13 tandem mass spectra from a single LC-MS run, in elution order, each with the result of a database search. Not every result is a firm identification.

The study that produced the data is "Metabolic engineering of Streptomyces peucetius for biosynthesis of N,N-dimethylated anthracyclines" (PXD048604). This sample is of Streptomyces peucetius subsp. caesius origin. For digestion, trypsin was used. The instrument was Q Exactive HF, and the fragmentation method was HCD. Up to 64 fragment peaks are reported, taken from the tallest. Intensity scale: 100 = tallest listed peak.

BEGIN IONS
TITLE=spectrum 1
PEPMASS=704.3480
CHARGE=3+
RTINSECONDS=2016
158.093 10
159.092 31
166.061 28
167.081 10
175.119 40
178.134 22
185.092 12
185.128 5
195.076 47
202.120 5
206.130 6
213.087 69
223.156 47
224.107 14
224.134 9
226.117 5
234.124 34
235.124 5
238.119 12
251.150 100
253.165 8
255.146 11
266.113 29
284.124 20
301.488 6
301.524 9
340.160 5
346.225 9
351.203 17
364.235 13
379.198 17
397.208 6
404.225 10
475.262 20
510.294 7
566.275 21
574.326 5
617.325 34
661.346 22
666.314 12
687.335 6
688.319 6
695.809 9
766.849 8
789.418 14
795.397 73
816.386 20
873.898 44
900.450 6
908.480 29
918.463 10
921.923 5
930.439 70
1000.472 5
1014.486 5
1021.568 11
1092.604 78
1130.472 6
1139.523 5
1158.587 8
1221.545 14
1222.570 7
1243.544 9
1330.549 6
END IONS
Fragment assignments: 175.119 y1 +R, 617.325 y5, 566.275 y9^2, 766.849 y13^2, 816.386 y14^2 +V, 873.898 y15^2 +D, 930.439 y16^2 +I, 666.314 y17^3 +H, 251.150 b2 +LH, 364.235 b3 +I, 158.093 y1-NH3, 921.923 y16-NH3^2, 346.225 b3-H2O, 223.156 a2
Leading candidate: LHIDVNATDRDQDAELER selected as M+1
Posterior probability: 0.90
Modifications: none
Elemental formula: C86H140N28O34
Calculated mass: 2109.0087 Da
Share of listed intensity explained: 35%
Cleavages seen: 8 of 17

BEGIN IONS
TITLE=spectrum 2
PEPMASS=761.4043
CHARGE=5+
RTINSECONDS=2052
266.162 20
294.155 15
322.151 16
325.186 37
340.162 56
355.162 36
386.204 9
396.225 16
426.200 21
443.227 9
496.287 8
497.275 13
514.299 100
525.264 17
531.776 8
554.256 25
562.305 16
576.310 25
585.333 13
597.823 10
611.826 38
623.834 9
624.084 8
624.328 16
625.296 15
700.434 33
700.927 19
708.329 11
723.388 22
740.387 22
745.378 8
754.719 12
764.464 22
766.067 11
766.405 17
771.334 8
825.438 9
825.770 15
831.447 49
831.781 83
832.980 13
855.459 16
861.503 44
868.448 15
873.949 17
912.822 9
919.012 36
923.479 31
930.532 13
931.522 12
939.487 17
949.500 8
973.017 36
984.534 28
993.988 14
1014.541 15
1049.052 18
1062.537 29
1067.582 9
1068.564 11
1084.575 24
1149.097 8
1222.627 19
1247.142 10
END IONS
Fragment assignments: 700.434 y13^2, 764.464 y15^2 +GA, 832.980 y16^2 +H, 861.503 y17^2 +G, 919.012 y18^2 +N[+0.9840], 984.534 y19^2 +M, 1049.052 y20^2 +E, 1084.575 y21^2 +A, 723.388 y21^3, 766.067 y22^3 +Q, 831.447 y24^3 +PV, 514.299 b5, 740.387 b7 +PE, 868.448 b8 +Q, 939.487 b9 +A, 496.287 b5-H2O, 497.275 b5-NH3, 525.264 b10-H2O^2, 1222.627 b12-NH3, 745.378 b15-NH3^2, 325.186 internal-PVQ, 355.162 internal-PEQ, 386.204 internal-QTGV, 396.225 internal-APVQ, 426.200 internal-PEQA, 554.256 internal-PEQAQ, 625.296 internal-PEQAQA, 766.405 y22^3 M+1, 831.781 y24^3 M+1
Leading candidate: KQTGVPEQAQATAPVQAEMN[+0.9840]GHGAPTAPRPLAKPPVR selected as M+1
Posterior probability: 0.90
Modifications: deamidation on N20
Elemental formula: C164H269N51O51S
Calculated mass: 3800.9744 Da
Share of listed intensity explained: 58%
Cleavages seen: 14 of 36

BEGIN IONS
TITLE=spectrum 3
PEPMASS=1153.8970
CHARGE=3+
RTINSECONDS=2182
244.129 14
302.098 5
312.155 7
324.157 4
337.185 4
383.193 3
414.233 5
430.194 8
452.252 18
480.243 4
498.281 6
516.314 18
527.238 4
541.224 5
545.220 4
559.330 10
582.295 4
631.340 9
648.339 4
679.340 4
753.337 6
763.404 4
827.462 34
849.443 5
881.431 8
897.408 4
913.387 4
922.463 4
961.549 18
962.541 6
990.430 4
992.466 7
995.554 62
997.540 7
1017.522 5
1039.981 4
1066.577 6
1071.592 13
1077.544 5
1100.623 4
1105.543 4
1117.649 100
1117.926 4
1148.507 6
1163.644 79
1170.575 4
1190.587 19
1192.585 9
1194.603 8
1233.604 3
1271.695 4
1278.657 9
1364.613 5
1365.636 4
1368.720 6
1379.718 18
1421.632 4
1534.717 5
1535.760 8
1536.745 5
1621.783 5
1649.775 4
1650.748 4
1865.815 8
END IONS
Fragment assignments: 516.314 y5, 631.340 y6 +D, 827.462 y8 +PV, 414.233 y8^2, 995.554 y10 +PA, 498.281 y10^2, 1066.577 y11 +A, 1163.644 y12 +P, 1278.657 y13 +D, 1379.718 y14 +T, 302.098 b3 +DAD, 430.194 b4 +K, 527.238 b5 +P, 753.337 b7 +PE, 881.431 b8 +K, 1077.544 b10 +PV, 1192.585 b11 +D, 1421.632 b13 +ND, 1534.717 b14 +I, 1621.783 b15 +S, 897.408 b17^2 +GD, 990.430 b19^2 +EG, 1039.981 b20^2 +V, 1364.613 b27^2, 244.129 internal-DK, 312.155 internal-PVD, 324.157 internal-PPE, 337.185 internal-PAPA, 383.193 internal-APVD, 452.252 internal-KPPE, 480.243 internal-PAPVD, 541.224 internal-PVDND
Leading candidate: DADKPPEKPVDNDISGDEGVTDPAPAPVDAQAVK selected as M+2
Posterior probability: 0.99
Modifications: none
Elemental formula: C147H233N39O57
Calculated mass: 3456.6533 Da
Share of listed intensity explained: 56%
Cleavages seen: 21 of 33

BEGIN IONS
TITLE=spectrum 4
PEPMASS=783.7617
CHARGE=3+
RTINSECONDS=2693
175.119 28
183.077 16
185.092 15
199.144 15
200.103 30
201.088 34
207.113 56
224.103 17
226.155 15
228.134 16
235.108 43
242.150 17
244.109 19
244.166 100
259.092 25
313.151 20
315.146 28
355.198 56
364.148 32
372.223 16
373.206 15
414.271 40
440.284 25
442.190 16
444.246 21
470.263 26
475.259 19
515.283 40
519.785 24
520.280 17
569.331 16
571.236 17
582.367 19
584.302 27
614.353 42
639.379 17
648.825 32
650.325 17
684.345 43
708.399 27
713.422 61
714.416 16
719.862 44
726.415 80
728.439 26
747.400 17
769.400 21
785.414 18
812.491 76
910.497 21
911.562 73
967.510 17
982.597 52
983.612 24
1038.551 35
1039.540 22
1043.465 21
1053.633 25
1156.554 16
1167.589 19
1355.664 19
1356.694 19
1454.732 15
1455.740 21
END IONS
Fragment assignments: 244.166 y2 +PK, 373.206 y3 +E, 444.246 y4 +A, 515.283 y5 +A, 614.353 y6 +V, 713.422 y7 +V, 812.491 y8 +V, 911.562 y9 +V, 982.597 y10 +A, 1053.633 y11 +A, 414.271 b4, 582.367 b6 +PA, 639.379 b7 +G, 726.415 b8 +S, 910.497 b10 +PS, 967.510 b11 +G, 1038.551 b12 +A, 519.785 b12^2, 1167.589 b13 +E, 584.302 b13^2, 648.825 b14^2 +E, 684.345 b15^2 +A, 719.862 b16^2 +A, 769.400 b17^2 +V, 226.155 y2-H2O, 355.198 y3-H2O, 708.399 b8-H2O, 475.259 b11-H2O^2, 183.077 internal-AE-H2O, 185.092 internal-SP, 199.144 internal-VV, 201.088 internal-AE, 242.150 internal-AAV, 259.092 internal-EE, 313.151 internal-PAGS, 571.236 internal-PSGAEE
Leading candidate: K[+14.0157]VTAPAGSPSGAEEAAVVVVAAEPK
Posterior probability: 0.85
Modifications: methylation on K1
Elemental formula: C103H173N27O35
Calculated mass: 2348.2587 Da
Share of listed intensity explained: 66%
Cleavages seen: 18 of 24

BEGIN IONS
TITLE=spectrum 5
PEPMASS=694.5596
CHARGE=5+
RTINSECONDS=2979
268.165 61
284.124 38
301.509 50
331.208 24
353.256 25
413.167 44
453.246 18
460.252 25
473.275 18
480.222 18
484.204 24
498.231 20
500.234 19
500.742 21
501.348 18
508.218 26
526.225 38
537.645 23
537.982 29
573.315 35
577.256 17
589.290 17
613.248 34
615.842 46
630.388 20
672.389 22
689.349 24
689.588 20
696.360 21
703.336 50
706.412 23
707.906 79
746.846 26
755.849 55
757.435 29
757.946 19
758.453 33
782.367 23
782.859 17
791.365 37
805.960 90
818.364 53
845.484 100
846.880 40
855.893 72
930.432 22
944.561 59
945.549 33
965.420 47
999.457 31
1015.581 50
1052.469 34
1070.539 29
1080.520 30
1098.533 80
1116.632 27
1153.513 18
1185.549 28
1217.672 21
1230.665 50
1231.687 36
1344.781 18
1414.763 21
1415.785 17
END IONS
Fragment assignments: 501.348 y4, 630.388 y5 +E, 758.453 y6 +Q, 845.484 y7 +S, 944.561 y8 +V, 1015.581 y9 +A, 1116.632 y10 +T, 1230.665 y11 +N, 615.842 y11^2, 672.389 y12^2 +I, 707.906 y13^2 +A, 757.435 y14^2 +V, 805.960 y15^2 +P, 537.645 y15^3, 526.225 b5, 791.365 b8 +PAP, 999.457 b10 +AH, 500.234 b10^2, 1098.533 b11 +V, 755.849 b15^2, 855.893 b17^2 +AE, 284.124 b3-H2O, 508.218 b5-H2O, 1080.520 b11-H2O, 589.290 b12-H2O^2, 746.846 b15-H2O^2, 782.367 b16-H2O^2, 846.880 b17-H2O^2, 498.231 a5, 1070.539 a11, 268.165 internal-PVA, 413.167 internal-PDAE, 484.204 internal-PDAEA, 573.315 internal-PAPAHV, 613.248 internal-PDAEAE, 537.982 y15^3 M+1
Leading candidate: EATSHPAPAHVPDAEAEFPVAINTAVSQEVVKR selected as M+1
Posterior probability: 0.99
Modifications: none
Elemental formula: C152H239N43O50
Calculated mass: 3466.7481 Da
Share of listed intensity explained: 66%
Cleavages seen: 18 of 32

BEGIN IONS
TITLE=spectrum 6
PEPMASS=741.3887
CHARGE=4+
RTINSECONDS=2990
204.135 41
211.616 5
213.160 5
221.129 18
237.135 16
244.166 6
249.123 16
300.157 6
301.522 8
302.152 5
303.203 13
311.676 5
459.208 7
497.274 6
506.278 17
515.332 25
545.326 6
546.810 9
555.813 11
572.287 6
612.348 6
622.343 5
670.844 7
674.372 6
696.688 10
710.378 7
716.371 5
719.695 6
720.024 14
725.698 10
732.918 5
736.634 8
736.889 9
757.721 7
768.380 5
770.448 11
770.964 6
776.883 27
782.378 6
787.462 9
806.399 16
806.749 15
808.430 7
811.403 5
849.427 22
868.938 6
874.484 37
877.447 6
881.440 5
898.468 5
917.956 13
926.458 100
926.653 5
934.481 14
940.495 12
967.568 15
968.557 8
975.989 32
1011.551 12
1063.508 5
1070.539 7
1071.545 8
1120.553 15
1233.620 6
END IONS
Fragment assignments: 204.135 y2 +GK, 303.203 y3 +V, 545.326 y5 +EL, 674.372 y6 +E, 787.462 y7 +L, 874.484 y8 +S, 1011.551 y9 +H, 506.278 y9^2, 555.813 y10^2 +V, 211.616 b4^2, 622.343 b6 +TV, 311.676 b6^2, 1070.539 b10, 670.844 b12^2 +RN, 776.883 b14^2 +PD, 868.938 b16^2 +LA, 926.458 b17^2 +D, 975.989 b18^2 +V, 696.688 b19^3 +H, 725.698 b20^3 +S, 806.399 b22^3 +LE, 849.427 b23^3 +E, 497.274 y9-H2O^2, 546.810 y10-H2O^2, 710.378 b13-H2O^2, 768.380 b14-NH3^2, 917.956 b17-NH3^2, 736.634 precursor-H2O^4, 736.889 precursor-NH3^4, 213.160 internal-VI, 237.135 internal-VH, 300.157 internal-DLA, 459.208 internal-SLEE, 1071.545 b10 M+1
Leading candidate: RAGHTVIGYDRNPDLADVHSLEELVGK selected as M+1
Posterior probability: 0.99
Modifications: none
Elemental formula: C128H205N39O42
Calculated mass: 2960.5104 Da
Share of listed intensity explained: 65%
Cleavages seen: 15 of 26

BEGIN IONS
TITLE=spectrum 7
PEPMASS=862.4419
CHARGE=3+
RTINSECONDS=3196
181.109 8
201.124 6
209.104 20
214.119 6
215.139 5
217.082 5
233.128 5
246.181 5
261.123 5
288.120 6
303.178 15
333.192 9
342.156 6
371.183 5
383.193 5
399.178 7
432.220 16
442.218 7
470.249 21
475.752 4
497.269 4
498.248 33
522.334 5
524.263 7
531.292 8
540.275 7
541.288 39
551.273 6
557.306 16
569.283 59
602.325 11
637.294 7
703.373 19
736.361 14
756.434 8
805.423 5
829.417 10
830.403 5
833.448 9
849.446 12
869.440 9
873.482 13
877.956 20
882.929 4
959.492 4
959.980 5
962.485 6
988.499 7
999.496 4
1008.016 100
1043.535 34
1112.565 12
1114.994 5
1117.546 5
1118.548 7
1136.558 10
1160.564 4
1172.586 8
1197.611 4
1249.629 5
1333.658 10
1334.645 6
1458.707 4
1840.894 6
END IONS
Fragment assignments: 557.306 y5, 833.448 y7 +YL, 962.485 y8 +E, 1333.658 y11 +LEE, 877.956 y15^2, 959.492 y16^2 +Y, 1008.016 y17^2 +P, 1043.535 y18^2 +A, 214.119 b3 +VGG, 498.248 b5 +FH, 569.283 b6 +A, 540.275 y5-NH3, 869.440 y15-NH3^2, 999.496 y17-NH3^2, 551.273 b6-H2O, 470.249 a5, 541.288 a6, 181.109 internal-HA-CO, 209.104 internal-HA, 233.128 internal-PY-CO, 261.123 internal-PY, 342.156 internal-GFH, 383.193 internal-PGLD, 399.178 internal-GGFH
Leading candidate: VGGFHAPYPPARLEEEYLPGLDR selected as M+2
Posterior probability: 0.90
Modifications: none
Elemental formula: C119H175N31O34
Calculated mass: 2582.2918 Da
Share of listed intensity explained: 59%
Cleavages seen: 9 of 22

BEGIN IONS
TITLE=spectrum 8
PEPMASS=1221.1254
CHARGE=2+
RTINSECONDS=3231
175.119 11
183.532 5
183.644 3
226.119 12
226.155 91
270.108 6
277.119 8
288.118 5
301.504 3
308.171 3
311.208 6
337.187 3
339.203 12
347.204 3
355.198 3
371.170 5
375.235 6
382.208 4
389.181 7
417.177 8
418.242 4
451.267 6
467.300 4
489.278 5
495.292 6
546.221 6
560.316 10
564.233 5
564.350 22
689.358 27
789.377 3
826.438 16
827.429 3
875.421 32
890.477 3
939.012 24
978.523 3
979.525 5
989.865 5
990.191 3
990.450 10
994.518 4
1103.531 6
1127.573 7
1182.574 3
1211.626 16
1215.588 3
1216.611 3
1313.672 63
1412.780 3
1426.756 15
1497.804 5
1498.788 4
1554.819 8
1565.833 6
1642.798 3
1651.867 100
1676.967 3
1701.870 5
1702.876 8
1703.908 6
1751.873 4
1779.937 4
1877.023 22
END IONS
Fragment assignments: 175.119 y1 +R, 347.204 y3 +TA, 418.242 y4 +A, 489.278 y5 +A, 560.316 y6 +A, 689.358 y7 +E, 875.421 y9 +AD, 990.450 y10 +D, 1103.531 y11 +L, 1216.611 y12 +L, 1313.672 y13 +P, 1426.756 y14 +L, 1497.804 y15 +A, 1554.819 y16 +G, 1651.867 y17 +P, 826.438 y17^2, 890.477 y18^2 +K, 1877.023 y19 +P, 939.012 y19^2, 288.118 b3 +EGT, 564.233 b5 +FE, 789.377 b7 +PK, 1127.573 b11, 1565.833 b15, 1751.873 b17 +AD, 994.518 y20-H2O^2, 270.108 b3-H2O, 417.177 b4-H2O, 546.221 b5-H2O, 1211.626 precursor-H2O^2, 226.119 internal-PGA, 226.155 internal-PK, 277.119 internal-FE, 337.187 internal-EPK-H2O, 339.203 internal-PGAL, 355.198 internal-EPK, 451.267 internal-PKPGA, 564.350 internal-PKPGAL
Leading candidate: EGTFEPKPGALPLLDADEAAATAR selected as M+1
Posterior probability: 0.99
Modifications: none
Elemental formula: C107H170N28O37
Calculated mass: 2439.2282 Da
Share of listed intensity explained: 84%
Cleavages seen: 18 of 23

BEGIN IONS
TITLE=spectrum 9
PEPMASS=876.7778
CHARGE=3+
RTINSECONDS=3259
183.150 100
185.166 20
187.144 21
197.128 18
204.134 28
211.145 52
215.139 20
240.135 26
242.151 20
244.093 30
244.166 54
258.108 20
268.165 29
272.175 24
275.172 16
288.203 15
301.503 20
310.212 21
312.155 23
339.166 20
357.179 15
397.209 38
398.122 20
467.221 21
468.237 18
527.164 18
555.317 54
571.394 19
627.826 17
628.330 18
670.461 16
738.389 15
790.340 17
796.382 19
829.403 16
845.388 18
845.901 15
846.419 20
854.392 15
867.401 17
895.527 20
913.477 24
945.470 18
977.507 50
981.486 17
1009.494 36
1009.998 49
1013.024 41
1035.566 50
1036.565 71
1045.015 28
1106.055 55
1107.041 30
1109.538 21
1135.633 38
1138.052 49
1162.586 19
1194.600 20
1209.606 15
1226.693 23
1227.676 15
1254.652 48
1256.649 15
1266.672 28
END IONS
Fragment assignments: 796.382 y14^2, 945.470 y17^2 +AQV, 1009.494 y19^2 +GA, 1045.015 y20^2 +A, 1109.538 y21^2 +E, 1138.052 y22^2 +G, 1194.600 y23^2 +L, 240.135 b3 +AAP, 738.389 b9, 913.477 y17-CH4SO^2, 977.507 y19-CH4SO^2, 1013.024 y20-CH4SO^2, 1106.055 y22-CH4SO^2, 1162.586 b14-H2O, 1009.998 y19^2 M+1
Leading candidate: AAPLGEAGAAQVGSAFYSFSPAM[+15.9949]VRR selected as M+1
Posterior probability: 0.90
Modifications: oxidation on M23
Elemental formula: C116H179N33O35S
Calculated mass: 2626.2962 Da
Share of listed intensity explained: 27%
Cleavages seen: 7 of 25

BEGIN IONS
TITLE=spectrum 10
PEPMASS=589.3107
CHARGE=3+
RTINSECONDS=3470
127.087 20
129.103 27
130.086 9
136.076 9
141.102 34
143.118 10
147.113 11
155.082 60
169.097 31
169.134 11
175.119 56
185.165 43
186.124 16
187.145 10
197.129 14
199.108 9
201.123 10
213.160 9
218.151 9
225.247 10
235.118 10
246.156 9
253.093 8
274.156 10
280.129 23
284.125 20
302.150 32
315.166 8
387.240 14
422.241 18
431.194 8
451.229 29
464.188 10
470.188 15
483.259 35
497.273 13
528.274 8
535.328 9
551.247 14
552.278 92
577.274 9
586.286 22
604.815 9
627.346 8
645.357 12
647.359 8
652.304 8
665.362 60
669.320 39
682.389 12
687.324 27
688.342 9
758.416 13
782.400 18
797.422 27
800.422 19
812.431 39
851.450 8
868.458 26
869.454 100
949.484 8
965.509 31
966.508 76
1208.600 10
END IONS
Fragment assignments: 175.119 y1 +R, 451.229 y3 +FE, 552.278 y4 +T, 665.362 y5 +L, 812.431 y6 +F, 869.454 y7 +G, 966.508 y8 +P, 586.286 b5, 687.324 b6 +T, 800.422 b7 +I, 647.359 y5-H2O, 851.450 y7-H2O, 949.484 y8-NH3, 470.188 b4-NH3, 669.320 b6-H2O, 782.400 b7-H2O, 127.087 internal-PG-CO, 155.082 internal-PG, 201.123 internal-VT, 302.150 internal-PGF
Leading candidate: [+57.0215]-GDEKVTIPGFLTFER
Posterior probability: 0.35
Runners-up: GDEK[+57.0215]VTIPGFLTFER, probability 0.30; GDE[+57.0215]KVTIPGFLTFER, probability 0.05
The doubt is over which residue is modified.

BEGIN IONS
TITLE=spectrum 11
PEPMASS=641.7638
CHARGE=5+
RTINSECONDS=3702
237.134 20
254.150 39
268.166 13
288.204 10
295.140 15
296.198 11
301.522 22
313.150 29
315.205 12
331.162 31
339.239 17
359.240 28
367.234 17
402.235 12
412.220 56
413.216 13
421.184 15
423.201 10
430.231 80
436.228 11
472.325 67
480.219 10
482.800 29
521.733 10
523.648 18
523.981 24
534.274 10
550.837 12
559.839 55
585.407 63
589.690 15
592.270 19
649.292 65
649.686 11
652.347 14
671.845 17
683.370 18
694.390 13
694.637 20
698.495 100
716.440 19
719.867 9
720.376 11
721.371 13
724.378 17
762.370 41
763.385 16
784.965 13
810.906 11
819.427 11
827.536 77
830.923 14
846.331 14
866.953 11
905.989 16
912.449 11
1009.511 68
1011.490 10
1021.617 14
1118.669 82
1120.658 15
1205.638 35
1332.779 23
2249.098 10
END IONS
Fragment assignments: 288.204 y2 +LR, 359.240 y3 +A, 472.325 y4 +L, 585.407 y5 +L, 698.495 y6 +L, 827.536 y7 +E, 482.800 y8^2 +H, 1021.617 y9 +G, 1118.669 y10 +P, 559.839 y10^2, 716.440 y13^2 +VTL, 784.965 y14^2 +H, 523.648 y14^3, 331.162 b3 +DSK, 430.231 b4 +V, 683.370 b7 +PGV, 719.867 b14^2, 550.837 y10-H2O^2, 313.150 b3-H2O, 412.220 b4-H2O, 402.235 a4, 237.134 internal-VH, 254.150 internal-VPG, 268.166 internal-LPG, 315.205 internal-SKV, 367.234 internal-PGVL, 421.184 internal-PGHE, 423.201 internal-HGID, 523.981 y14^3 M+1
Leading candidate: DSKVPGVLYGHGIDPVHVTLPGHELLLALR selected as M+2
Posterior probability: 0.99
Modifications: none
Elemental formula: C147H236N40O40
Calculated mass: 3201.7663 Da
Share of listed intensity explained: 60%
Cleavages seen: 15 of 29

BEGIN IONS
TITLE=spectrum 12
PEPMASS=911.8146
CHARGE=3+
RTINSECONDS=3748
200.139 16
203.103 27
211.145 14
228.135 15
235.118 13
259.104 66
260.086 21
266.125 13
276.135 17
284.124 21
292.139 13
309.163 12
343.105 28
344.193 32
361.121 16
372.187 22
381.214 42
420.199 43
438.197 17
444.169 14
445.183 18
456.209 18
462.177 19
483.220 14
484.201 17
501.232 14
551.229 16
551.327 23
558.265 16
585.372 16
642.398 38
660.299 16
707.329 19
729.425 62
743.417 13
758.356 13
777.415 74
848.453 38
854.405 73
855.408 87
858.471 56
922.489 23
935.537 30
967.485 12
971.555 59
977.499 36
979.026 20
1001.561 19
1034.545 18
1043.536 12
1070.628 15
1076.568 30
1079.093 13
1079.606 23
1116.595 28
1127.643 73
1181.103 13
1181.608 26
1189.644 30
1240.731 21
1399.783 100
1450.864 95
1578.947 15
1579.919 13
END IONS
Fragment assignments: 381.214 y3 +SFK, 551.327 y5 +GI, 777.415 y7 +PE, 848.453 y8 +A, 977.499 y9 +E, 1076.568 y10 +V, 1189.644 y11 +L, 1399.783 y13 +PI, 922.489 y17^2, 979.026 y18^2 +L, 1116.595 y20^2 +FQ, 1181.103 y21^2 +E, 259.104 b3 +GSN, 372.187 b4 +L, 501.232 b5 +E, 1034.545 y19-NH3^2, 483.220 b5-H2O, 484.201 b5-NH3, 758.356 b7-H2O, 707.329 b13-NH3^2, 344.193 a4, 284.124 internal-PEG, 445.183 internal-GYSH, 1181.608 y21^2 M+1
Leading candidate: GSNLEFQLGYSHPILVEAPEGISFK selected as M+1
Posterior probability: 0.90
Modifications: none
Elemental formula: C126H190N30O38
Calculated mass: 2731.3857 Da
Share of listed intensity explained: 40%
Cleavages seen: 13 of 24

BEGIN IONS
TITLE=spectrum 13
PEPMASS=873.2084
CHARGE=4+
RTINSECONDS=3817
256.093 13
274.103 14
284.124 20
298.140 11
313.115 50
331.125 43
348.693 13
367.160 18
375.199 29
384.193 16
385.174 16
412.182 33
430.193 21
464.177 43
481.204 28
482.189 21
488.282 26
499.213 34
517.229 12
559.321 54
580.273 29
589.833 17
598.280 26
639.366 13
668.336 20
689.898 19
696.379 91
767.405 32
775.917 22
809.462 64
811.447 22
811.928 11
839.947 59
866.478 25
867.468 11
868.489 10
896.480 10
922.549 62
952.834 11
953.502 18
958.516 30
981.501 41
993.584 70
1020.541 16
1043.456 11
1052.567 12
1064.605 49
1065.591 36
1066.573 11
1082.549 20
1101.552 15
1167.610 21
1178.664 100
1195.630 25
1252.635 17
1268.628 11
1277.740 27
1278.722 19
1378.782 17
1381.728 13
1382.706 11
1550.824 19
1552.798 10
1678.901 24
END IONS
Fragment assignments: 375.199 y3 +AER, 488.282 y4 +L, 559.321 y5 +A, 696.379 y6 +H, 348.693 y6^2, 809.462 y7 +L, 922.549 y8 +L, 993.584 y9 +A, 1178.664 y11 +NA, 589.833 y11^2, 1277.740 y12 +V, 639.366 y12^2, 1378.782 y13 +T, 689.898 y13^2, 1550.824 y15 +GD, 775.917 y15^2, 811.447 y16^2 +A, 1678.901 y17 +G, 839.947 y17^2, 896.480 y18^2 +I, 958.516 y28^3, 1020.541 y30^3 +SV, 331.125 b4, 430.193 b5 +V, 517.229 b6 +S, 1382.706 b14, 767.405 y15-NH3^2, 313.115 b4-H2O, 412.182 b5-H2O, 499.213 b6-H2O, 598.280 b7-H2O, 256.093 internal-GDT-H2O, 274.103 internal-GDT, 284.124 internal-PGE, 668.336 internal-PGERVE
Leading candidate: GGDTVSVPGERVEVVDTIGAGDTVNAALLHALAER selected as M+1
Posterior probability: 0.99
Modifications: none
Elemental formula: C148H246N44O53
Calculated mass: 3487.7907 Da
Share of listed intensity explained: 66%
Cleavages seen: 19 of 34